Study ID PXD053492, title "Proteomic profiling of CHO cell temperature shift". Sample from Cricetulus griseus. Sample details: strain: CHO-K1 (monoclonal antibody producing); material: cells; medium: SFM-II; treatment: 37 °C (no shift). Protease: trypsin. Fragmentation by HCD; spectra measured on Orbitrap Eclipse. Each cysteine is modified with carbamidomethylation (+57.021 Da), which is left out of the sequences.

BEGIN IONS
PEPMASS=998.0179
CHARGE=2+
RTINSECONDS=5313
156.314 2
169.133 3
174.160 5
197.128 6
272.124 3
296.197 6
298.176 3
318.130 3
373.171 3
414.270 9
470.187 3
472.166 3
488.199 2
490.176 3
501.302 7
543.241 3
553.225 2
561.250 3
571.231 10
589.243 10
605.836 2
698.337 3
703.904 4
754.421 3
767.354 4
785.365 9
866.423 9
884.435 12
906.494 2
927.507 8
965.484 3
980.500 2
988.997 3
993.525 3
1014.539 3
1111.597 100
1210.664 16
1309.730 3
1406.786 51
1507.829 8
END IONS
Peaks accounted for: {"414.270": "y4", "501.302": "y5 +S", "927.507": "y9", "1014.539": "y10 +S", "1111.597": "y11 +P", "1210.664": "y12 +V", "605.836": "y12^2+", "1309.730": "y13 +V", "1406.786": "y14 +P", "703.904": "y14^2+", "1507.829": "y15 +T", "754.421": "y15^2+", "272.124": "b3 +GVD", "488.199": "b5 +SE", "589.243": "b6 +T", "785.365": "b8 +PV", "884.435": "b9 +V", "470.187": "b5-H2O", "571.231": "b6-H2O", "767.354": "b8-H2O", "866.423": "b9-H2O", "561.250": "a6", "169.133": "internal-PV-CO", "197.128": "internal-PV", "296.197": "internal-PVV", "298.176": "internal-TPV", "318.130": "internal-SET"}
Candidate: GVDSETPVVPSPSEISPGLK
ID confidence: very high, 99%
Other candidates: n/a
PTMs: none; Elemental formula: C87H143N21O32; Calculated mass: 1994.0208 Da; Precursor mass error: +0.2 ppm; Intensity explained: 89%; Backbone bonds with an ion: 10 of 19; Protein's organism: Cricetulus griseus; Residues the ladder does not order: G1-D3, S4-E5, P12-I15, P17-K20